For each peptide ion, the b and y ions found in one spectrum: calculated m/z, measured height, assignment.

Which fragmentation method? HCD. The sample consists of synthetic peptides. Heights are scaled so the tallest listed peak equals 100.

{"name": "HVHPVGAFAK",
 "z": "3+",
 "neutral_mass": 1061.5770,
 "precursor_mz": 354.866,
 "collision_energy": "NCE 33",
 "moz": [698.373, 689.398, 627.336, 592.345, 493.277, 436.255, 374.194, 365.218, 349.690, 345.203, 314.172, 285.661, 237.135, 236.127, 218.150, 187.600, 183.113, 147.113],
 "ab": [27, 10, 11, 56, 62, 7, 72, 24, 23, 8, 59, 12, 51, 8, 40, 11, 6, 100],
 "ann": ["b7", "y7", "b6", "y6", "y5", "y4", "b3", "y3", "b7++", "y7++", "b6++", "b5++", "b2", "b4++", "y2", "b3++", "y3++", "y1"]}

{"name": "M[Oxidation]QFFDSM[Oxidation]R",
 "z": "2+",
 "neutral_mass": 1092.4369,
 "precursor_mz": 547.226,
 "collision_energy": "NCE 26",
 "moz": [946.409, 818.350, 685.265, 671.282, 570.238, 524.213, 423.170, 409.186, 322.154, 276.101, 175.119],
 "ab": [10, 100, 5, 70, 3, 33, 39, 25, 2, 57, 4],
 "ann": ["y7", "y6", "b5", "y5", "b4", "y4", "b3", "y3", "y2", "b2", "y1"]}

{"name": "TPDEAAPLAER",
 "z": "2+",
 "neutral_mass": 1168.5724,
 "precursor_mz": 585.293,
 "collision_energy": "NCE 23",
 "moz": [971.479, 856.452, 727.410, 656.373, 585.336, 534.770, 514.214, 443.177, 314.135, 199.108, 175.119],
 "ab": [1, 1, 1, 1, 100, 1, 1, 1, 1, 1, 1],
 "ann": ["y9", "y8", "y7", "y6", "y5", "y10++", "b5", "b4", "b3", "b2", "y1"]}

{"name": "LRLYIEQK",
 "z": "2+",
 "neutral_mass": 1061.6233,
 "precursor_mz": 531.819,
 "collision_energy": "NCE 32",
 "moz": [916.525, 793.445, 788.466, 680.361, 659.424, 546.340, 517.298, 475.277, 458.766, 404.214, 394.737, 383.277, 330.216, 275.171, 273.674, 270.192, 259.153, 147.113],
 "ab": [31, 6, 100, 2, 39, 21, 4, 1, 1, 5, 4, 3, 1, 22, 1, 7, 3, 32],
 "ann": ["b7", "y6", "b6", "y5", "b5", "b4", "y4", "y7++", "b7++", "y3", "b6++", "b3", "b5++", "y2", "b4++", "b2", "y4++", "y1"]}

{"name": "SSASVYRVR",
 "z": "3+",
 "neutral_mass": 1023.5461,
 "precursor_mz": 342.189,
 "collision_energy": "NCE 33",
 "moz": [779.452, 692.420, 593.352, 469.264, 430.288, 425.748, 390.230, 346.714, 297.180, 274.187, 246.108, 175.119, 175.071],
 "ab": [6, 3, 10, 41, 2, 55, 49, 11, 7, 8, 6, 100, 10],
 "ann": ["y6", "y5", "y4", "y8++", "y3", "y7++", "y6++", "y5++", "y4++", "y2", "b3", "y1", "b2"]}

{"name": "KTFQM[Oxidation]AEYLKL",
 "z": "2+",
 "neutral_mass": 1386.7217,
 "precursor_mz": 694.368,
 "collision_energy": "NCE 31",
 "moz": [1259.634, 1158.586, 1128.539, 1015.455, 1011.518, 883.459, 852.392, 736.424, 723.349, 665.387, 652.312, 628.821, 536.344, 505.277, 426.700, 377.218, 373.281, 333.197, 326.660, 260.197, 230.150, 132.102],
 "ab": [10, 11, 60, 59, 5, 8, 47, 8, 15, 3, 8, 2, 13, 5, 7, 4, 11, 5, 4, 100, 7, 3],
 "ann": ["y10", "y9", "b9", "b8", "y8", "y7", "b7", "y6", "b6", "y5", "b5", "b10++", "y4", "b4", "b7++", "b3", "y3", "y5++", "b5++", "y2", "b2", "y1"]}

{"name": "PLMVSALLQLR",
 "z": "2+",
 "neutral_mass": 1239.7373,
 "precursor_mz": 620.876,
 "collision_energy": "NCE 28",
 "moz": [1143.692, 1030.608, 899.567, 800.499, 713.467, 642.430, 599.322, 529.346, 441.253, 416.262, 342.185, 288.203, 211.144, 175.119],
 "ab": [15, 79, 70, 96, 26, 21, 12, 15, 31, 10, 59, 11, 100, 18],
 "ann": ["y10", "y9", "y8", "y7", "y6", "y5", "b6", "y4", "b4", "y3", "b3", "y2", "b2", "y1"]}

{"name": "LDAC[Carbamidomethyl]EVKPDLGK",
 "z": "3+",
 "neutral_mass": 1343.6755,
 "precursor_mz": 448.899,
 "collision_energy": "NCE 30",
 "moz": [885.504, 756.461, 657.393, 616.303, 558.790, 529.298, 523.271, 460.186, 432.245, 317.218, 265.153, 229.118, 204.134, 159.113, 147.113],
 "ab": [8, 9, 10, 100, 53, 18, 22, 3, 2, 19, 3, 16, 10, 1, 10],
 "ann": ["y8", "y7", "y6", "y11++", "y10++", "y5", "y9++", "b4", "y4", "y3", "y5++", "b2", "y2", "y3++", "y1"]}

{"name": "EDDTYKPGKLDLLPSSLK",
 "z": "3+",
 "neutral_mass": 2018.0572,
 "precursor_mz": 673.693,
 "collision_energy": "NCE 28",
 "moz": [1267.762, 1034.479, 985.593, 936.983, 888.001, 872.509, 830.488, 779.964, 757.482, 744.883, 698.432, 688.341, 644.398, 634.385, 631.799, 624.215, 574.285, 557.348, 531.314, 493.300, 461.151, 434.261, 360.104, 347.229, 260.197, 245.077, 147.113],
 "ab": [15, 10, 17, 5, 73, 41, 35, 32, 33, 7, 33, 8, 35, 61, 29, 12, 17, 3, 100, 3, 32, 4, 34, 6, 5, 65, 25],
 "ann": ["y12", "b9", "y9", "b17++", "y16++", "y8", "y15++", "y14++", "y7", "b13++", "y13++", "b12++", "y6", "y12++", "b11++", "b5", "b10++", "y10++", "y5", "y9++", "b4", "y4", "b3", "y3", "y2", "b2", "y1"]}

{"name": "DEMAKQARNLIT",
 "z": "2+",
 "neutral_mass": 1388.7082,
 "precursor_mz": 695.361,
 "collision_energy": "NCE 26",
 "moz": [1270.657, 1157.573, 1145.646, 1044.489, 1014.605, 943.568, 930.446, 815.473, 774.345, 703.308, 687.415, 637.848, 635.832, 616.378, 579.290, 575.249, 573.327, 522.748, 507.806, 472.288, 465.727, 447.154, 376.117, 245.077, 233.150, 120.066],
 "ab": [1, 3, 2, 1, 6, 8, 2, 17, 2, 4, 8, 15, 100, 5, 50, 2, 14, 5, 6, 5, 1, 12, 16, 16, 3, 1],
 "ann": ["b11", "b10", "y10", "b9", "y9", "y8", "b8", "y7", "b7", "b6", "y6", "y11++", "b11++", "y5", "b10++", "b5", "y10++", "b9++", "y9++", "y8++", "b8++", "b4", "b3", "b2", "y2", "y1"]}

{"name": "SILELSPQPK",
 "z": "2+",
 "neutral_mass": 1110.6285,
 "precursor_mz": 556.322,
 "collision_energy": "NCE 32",
 "moz": [911.520, 798.436, 669.393, 556.309, 469.277, 456.263, 443.250, 372.224, 314.207, 278.658, 244.166, 201.123, 147.113],
 "ab": [100, 68, 75, 60, 49, 4, 16, 4, 20, 1, 38, 73, 2],
 "ann": ["y8", "y7", "y6", "y5", "y4", "y8++", "b4", "y3", "b3", "y5++", "y2", "b2", "y1"]}

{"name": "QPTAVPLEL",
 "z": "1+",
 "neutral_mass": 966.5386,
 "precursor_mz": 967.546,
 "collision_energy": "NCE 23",
 "moz": [836.451, 707.409, 594.325, 570.350, 497.272, 471.281, 398.203, 327.166, 261.145],
 "ab": [12, 6, 1, 5, 95, 100, 8, 2, 3],
 "ann": ["b8", "b7", "b6", "y5", "b5", "y4", "b4", "b3", "y2"]}

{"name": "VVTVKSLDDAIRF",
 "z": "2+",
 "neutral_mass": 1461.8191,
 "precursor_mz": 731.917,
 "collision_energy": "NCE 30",
 "moz": [1264.690, 1163.642, 1064.573, 957.525, 936.479, 849.446, 842.498, 736.362, 727.471, 682.383, 632.848, 621.336, 614.387, 582.325, 571.327, 532.790, 527.355, 506.309, 435.271, 399.260, 322.187, 300.192, 199.144, 166.086],
 "ab": [27, 15, 62, 4, 100, 22, 6, 22, 3, 21, 77, 26, 13, 19, 1, 49, 4, 27, 3, 11, 8, 63, 46, 9],
 "ann": ["y11", "y10", "y9", "b9", "y8", "y7", "b8", "y6", "b7", "y12++", "y11++", "y5", "b6", "y10++", "b11++", "y9++", "b5", "y4", "y3", "b4", "y2", "b3", "b2", "y1"]}